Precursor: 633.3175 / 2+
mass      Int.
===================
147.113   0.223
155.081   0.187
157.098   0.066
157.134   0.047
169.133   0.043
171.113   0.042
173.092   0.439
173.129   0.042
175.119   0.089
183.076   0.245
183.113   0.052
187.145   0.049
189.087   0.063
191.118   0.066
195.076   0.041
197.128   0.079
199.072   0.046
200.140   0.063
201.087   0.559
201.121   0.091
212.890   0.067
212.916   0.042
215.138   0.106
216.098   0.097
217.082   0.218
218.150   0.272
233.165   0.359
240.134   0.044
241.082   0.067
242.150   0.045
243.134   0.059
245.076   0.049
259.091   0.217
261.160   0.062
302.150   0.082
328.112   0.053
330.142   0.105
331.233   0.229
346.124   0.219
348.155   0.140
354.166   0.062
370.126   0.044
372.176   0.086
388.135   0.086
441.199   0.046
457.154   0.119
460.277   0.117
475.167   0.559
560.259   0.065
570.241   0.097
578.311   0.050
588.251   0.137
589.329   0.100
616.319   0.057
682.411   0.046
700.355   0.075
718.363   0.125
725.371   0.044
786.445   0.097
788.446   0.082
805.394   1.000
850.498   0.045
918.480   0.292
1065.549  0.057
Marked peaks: y1+ = 147.11; a2+ = 173.09; b2-H2O+ = 183.08; internal-SE-CO = 189.09; internal-SE-H2O = 199.07; y2-H2O+ = 200.14; b2+ = 201.09; y2-NH3+ = 201.12; internal-EI-CO = 215.14; internal-SE = 217.08; y2+ = 218.15; internal-FI-CO = 233.17; internal-EE-H2O = 241.08; internal-EI = 243.13; internal-EE = 259.09; internal-FI = 261.16; internal-SEE-H2O = 328.11; b3-H2O+ = 330.14; y3+ = 331.23; internal-SEE = 346.12; b3+ = 348.16; internal-EEI-H2O = 354.17; internal-EEE-H2O = 370.13; internal-EEI = 372.18; internal-EEE = 388.14; y4+ = 460.28; internal-SEEE = 475.17; y6-H2O+ = 700.36; y6+ = 718.36; y7+ = 805.39; y8+ = 918.48; y9+ = 1065.55
Candidates, best first:
1) EAFISEEEIAK, high
Elemental formula: C56H88N12O21 | Precursor mass error: +1.4 ppm | Backbone bonds with an ion: 8 of 10 | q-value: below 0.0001 | Species: Homo sapiens | Precursor neutral mass: 1264.620 Da | Residues the ladder does not order: E1-A2

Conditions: Source organism: Homo sapiens. Recorded for this sample: material: cells; extract: streptavidin pull-down of biotinylated proteins. Digestion of the proteins employed trypsin. Mass spectrometer used: Q Exactive HF. Multiply charged fragments may be listed at their singly charged m/z, since the data were charge-deconvoluted.